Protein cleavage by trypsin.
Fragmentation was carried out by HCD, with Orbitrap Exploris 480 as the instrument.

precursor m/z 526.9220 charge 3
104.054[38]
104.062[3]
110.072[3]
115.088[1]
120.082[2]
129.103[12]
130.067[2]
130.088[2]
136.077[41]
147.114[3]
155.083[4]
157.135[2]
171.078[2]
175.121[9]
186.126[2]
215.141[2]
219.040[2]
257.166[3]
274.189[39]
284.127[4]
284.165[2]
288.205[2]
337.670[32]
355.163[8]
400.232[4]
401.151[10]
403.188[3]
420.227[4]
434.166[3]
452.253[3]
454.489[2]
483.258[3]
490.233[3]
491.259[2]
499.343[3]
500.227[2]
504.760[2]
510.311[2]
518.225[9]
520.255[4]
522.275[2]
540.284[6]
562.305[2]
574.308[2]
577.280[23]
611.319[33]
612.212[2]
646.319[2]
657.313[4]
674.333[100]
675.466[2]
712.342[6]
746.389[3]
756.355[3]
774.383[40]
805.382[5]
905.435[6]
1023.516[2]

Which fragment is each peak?
175.121 y1, 274.189 y2, 520.255 y4, 577.280 y5, 674.333 y6, 337.670 y6++, 805.382 y7, 403.188 y7++, 257.166 b3, 540.284 b6, 611.319 b7, 774.383 b8, 905.435 b9, 657.313 y6-NH3, 120.082 b3-H2O++, 522.275 b6-H2O, 746.389 a8, 155.083 int. PG, 186.126 int. GK, 284.127 int. PDA, 355.163 int. PDAA, 401.151 int. PGMD, 518.225 int. PDAAY, 104.054 M immonium, 136.077 Y immonium

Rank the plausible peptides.
1) AGKPDAAYMPGMDVR	99%

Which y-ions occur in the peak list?
y1, y2, y4, y5, y6 and y7.

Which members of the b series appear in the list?
b3, b6, b7, b8 and b9.

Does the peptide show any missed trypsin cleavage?
It has none.